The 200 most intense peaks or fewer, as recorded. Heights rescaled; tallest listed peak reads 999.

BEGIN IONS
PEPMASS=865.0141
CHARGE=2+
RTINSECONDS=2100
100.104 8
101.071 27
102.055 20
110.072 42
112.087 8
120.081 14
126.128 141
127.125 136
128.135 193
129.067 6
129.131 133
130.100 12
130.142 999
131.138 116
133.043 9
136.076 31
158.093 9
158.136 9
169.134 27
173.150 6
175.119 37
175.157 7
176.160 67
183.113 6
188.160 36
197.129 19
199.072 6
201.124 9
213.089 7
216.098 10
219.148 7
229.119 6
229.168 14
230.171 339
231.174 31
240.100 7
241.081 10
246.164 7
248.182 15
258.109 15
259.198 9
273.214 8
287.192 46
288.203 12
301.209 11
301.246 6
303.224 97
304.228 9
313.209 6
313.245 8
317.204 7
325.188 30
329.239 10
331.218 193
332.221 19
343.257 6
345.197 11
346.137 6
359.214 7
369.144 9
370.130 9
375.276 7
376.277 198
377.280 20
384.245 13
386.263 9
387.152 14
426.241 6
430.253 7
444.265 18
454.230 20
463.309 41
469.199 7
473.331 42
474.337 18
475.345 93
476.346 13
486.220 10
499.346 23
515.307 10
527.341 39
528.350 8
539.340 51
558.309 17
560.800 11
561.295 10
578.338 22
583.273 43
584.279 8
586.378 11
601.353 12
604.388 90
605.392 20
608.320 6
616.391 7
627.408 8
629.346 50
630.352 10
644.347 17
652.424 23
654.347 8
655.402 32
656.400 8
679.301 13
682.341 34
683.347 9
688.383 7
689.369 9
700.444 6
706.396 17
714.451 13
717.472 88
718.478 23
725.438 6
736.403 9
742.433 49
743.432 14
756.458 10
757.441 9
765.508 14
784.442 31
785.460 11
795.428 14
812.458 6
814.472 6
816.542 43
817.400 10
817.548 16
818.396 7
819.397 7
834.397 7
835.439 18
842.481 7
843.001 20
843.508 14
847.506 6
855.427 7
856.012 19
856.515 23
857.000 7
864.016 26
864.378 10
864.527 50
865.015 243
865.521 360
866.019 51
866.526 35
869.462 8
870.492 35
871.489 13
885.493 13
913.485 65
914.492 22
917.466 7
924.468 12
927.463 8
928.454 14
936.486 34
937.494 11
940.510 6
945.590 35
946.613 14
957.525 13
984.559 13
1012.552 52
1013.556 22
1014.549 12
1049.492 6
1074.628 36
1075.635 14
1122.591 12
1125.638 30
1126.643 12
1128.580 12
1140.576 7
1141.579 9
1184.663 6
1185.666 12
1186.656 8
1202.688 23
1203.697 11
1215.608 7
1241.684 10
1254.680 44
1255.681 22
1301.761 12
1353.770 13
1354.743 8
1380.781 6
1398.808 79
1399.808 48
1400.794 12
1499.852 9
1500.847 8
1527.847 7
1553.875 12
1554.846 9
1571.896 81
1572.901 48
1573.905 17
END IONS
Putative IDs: {"[TMT6plex]-TPVQEEVIEVK[TMT6plex]": "99%"}
Modified residues: a TMT 6/10/11-plex tag on the N-terminus and a TMT 6/10/11-plex tag on K11 | Molecular formula: C72[13C]8H135N15[15N]2O24 | Calculated monoisotopic mass: 1728.0075 Da | Share of listed intensity explained: 72% | Cleavages seen: 10 of 10 | Source protein: Titin (TTN, Q8WZ42) | Residues whose order the peaks leave open: none
Peak identities:
376.277  y1 +K[TMT6plex]
475.345  y2 +V
604.388  y3 +E
717.472  y4 +I
816.542  y5 +V
945.590  y6 +E
1074.628  y7 +E
1202.688  y8 +Q
1301.761  y9 +V
1398.808  y10 +P
331.218  b1 +[TMT6plex]-T
527.341  b3 +PV
655.402  b4 +Q
784.442  b5 +E
913.485  b6 +E
1012.552  b7 +V
1125.638  b8 +I
1254.680  b9 +E
586.378  y3-H2O
700.444  y4-NH3
1185.666  y8-NH3
303.224  a1
499.346  a3
627.408  a4
885.493  a6
984.559  a7
856.012  precursor-H2O 2+
865.015  precursor 2+
169.134  int(PV-CO)
197.129  int(PV)
201.124  int(EV-CO)
229.119  int(EV)
240.100  int(QE-H2O)
258.109  int(QE)
325.188  int(PVQ)
369.144  int(QEE-H2O)
387.152  int(QEE)
454.230  int(PVQE)
486.220  int(VQEE)
583.273  int(PVQEE)
682.341  int(PVQEEV)
101.071  imm(Q)
102.055  imm(E)
230.171  intact tag
126.128  tag reporter
127.125  tag reporter
128.135  tag reporter
129.131  tag reporter
130.142  tag reporter
131.138  tag reporter
231.174  intact tag isotope
304.228  a1 isotope
332.221  b1 isotope
377.280  y1 isotope
476.346  y2 isotope
584.279  int(PVQEE) isotope
605.392  y3 isotope
656.400  b4 isotope
683.347  int(PVQEEV) isotope
718.478  y4 isotope
817.548  y5 isotope
856.515  precursor-H2O 2+ isotope
865.521  precursor 2+ isotope
866.019  precursor 2+ 2nd isotope
866.526  precursor 2+ 3rd isotope
914.492  b6 isotope
1013.556  b7 isotope
1075.635  y7 isotope
1126.643  b8 isotope
1203.697  y8 isotope
1255.681  b9 isotope
1399.808  y10 isotope

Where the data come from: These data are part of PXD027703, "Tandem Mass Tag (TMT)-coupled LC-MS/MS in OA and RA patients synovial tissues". Species sampled: Homo sapiens. The sample: run type: fraction series; material: synovial tissue; mixed groups: rheumatoid arthritis pools and osteoarthritis pools; extract: high pH reversed-phase peptide fraction. Proteins were subjected to digestion with trypsin. Which instrument and fragmentation? Q Exactive and HCD.